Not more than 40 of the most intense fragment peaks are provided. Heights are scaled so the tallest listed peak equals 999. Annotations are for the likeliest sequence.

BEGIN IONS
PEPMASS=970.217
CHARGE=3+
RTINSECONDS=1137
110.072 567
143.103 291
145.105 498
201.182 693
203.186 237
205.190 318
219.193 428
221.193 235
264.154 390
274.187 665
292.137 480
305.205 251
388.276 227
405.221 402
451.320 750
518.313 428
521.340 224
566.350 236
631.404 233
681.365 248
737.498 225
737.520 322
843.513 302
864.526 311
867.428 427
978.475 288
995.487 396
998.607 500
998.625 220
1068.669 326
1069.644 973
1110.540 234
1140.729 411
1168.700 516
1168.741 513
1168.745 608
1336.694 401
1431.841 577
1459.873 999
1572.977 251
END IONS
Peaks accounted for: 451.32 y1, 566.35 y2, 681.37 y3, 867.43 y5, 995.49 y6, 1110.54 y7, 1336.69 y9, 737.52 b1, 998.63 b3, 1069.64 b4, 1168.74 b5, 1459.87 b8, 1572.98 b9, 843.51 b10^2, 978.48 y6-NH3, 518.31 internal PGHIL, 110.07 imm(H)
Best hit: (+304.21)-K(+304.21)FNAVPGHILIDQGEDDK(+304.21) 99%
Modifications: an iTRAQ 8-plex tag on the N-terminus, an iTRAQ 8-plex tag on K1 and an iTRAQ 8-plex tag on K18; Theoretical neutral mass: 2907.6222 Da; Share of listed intensity explained: 46%; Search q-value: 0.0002; Order not shown by the fragments: F2-N3, P6-H8, G14-E15

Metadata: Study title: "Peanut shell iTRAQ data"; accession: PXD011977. This one is from Arachis hypogaea. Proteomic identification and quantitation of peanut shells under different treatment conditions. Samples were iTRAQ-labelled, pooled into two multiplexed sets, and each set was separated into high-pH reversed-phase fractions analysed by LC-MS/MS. Conditions of this sample: run type: fraction series; material: shell; extract: high-pH reversed-phase peptide fraction; itraq channels: mixed treatment conditions. The sample was digested using trypsin. Instrument used: TripleTOF 5600.